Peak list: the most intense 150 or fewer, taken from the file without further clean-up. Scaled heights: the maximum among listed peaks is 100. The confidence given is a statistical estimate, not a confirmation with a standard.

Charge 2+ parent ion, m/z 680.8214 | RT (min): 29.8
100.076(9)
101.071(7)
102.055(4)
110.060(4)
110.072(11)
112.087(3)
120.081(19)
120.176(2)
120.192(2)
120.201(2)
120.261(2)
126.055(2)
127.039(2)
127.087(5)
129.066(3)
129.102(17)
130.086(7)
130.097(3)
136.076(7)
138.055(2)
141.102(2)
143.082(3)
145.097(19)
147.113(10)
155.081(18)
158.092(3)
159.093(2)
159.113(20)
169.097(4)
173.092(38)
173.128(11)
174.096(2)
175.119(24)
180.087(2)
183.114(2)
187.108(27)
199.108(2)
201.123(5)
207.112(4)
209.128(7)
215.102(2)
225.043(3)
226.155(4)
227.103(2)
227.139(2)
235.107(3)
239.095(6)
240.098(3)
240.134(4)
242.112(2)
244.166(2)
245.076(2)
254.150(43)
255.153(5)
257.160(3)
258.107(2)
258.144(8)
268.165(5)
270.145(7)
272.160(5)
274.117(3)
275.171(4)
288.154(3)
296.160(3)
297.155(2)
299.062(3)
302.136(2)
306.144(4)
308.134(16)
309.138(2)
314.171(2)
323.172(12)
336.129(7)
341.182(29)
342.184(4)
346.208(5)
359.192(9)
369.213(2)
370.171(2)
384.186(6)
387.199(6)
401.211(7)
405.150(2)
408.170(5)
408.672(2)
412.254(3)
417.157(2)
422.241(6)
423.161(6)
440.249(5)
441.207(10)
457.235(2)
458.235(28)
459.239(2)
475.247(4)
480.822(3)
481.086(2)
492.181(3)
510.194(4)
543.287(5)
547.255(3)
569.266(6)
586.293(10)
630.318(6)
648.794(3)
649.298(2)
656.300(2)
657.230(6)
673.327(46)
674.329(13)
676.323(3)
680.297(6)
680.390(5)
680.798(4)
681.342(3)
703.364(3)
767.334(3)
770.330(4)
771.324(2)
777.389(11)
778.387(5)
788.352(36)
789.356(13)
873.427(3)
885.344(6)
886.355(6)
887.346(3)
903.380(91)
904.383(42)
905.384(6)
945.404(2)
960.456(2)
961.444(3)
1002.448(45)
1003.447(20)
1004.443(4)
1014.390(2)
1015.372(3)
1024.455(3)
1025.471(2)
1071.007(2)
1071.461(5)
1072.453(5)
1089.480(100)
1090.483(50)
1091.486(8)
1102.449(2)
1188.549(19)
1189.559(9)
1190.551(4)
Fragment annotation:
1089.480	y10
903.380	y8
1090.483	y10 13C
673.327	y6
1002.448	y9
254.150	b3-H2O
904.383	y8 13C
173.092	b2
788.352	y7
341.182	b4-H2O
458.235	y4
187.108	int. VS
175.119	y1
159.113	int. VS-CO
1003.447	y9 13C
145.097	a2
1188.549	y11
155.081	b2-H2O
789.356	y7 13C
674.329	y6 13C
173.128	int. TV-CO
441.207	y4-NH3
586.293	y5
1189.559	y11 13C
359.192	b4
1091.486	y10 13C2
401.211	y3
101.071	imm(Q)
270.145	int. TVS-H2O
886.355	y8-NH3
905.384	y8 13C2
569.266	y5-NH3
384.186	y3-NH3
201.123	int. TV
1072.453	y10-NH3
440.249	b5-H2O
272.160	b3
1071.461	y10-H2O
255.153	b3-H2O 13C
342.184	b4-H2O 13C
1004.443	y9 13C2
102.055	imm(E)
169.097	int. VS-H2O
112.087	imm(R-NH3)
288.154	int. TVS
158.092	y1-NH3
215.102	int. VD
459.239	y4 13C
656.300	y6-NH3
302.136	int. SVD
227.103	int. PE
199.108	int. PE-CO
183.114	int. TV-H2O
174.096	b2 13C
244.166	a3
370.171	int. SQGP
771.324	y7-NH3
Assignment: ATVSVDDSQGPER
Posterior probability: 0.99
Modified residues: none
Formula: C54H89N17O24
Precursor mass error: +1.2 ppm
Matched intensity: 69%
Protein: Bancal protein (HnRNP-K, Q7KHL0)
Residues: 54-66
Taxon: Drosophila melanogaster
Measured neutral mass: 1359.628 Da

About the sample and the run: Organism of origin: Drosophila melanogaster. The proteins underwent trypsin digestion. The mass spectrometer used was Q Exactive, with HCD as the fragmentation method.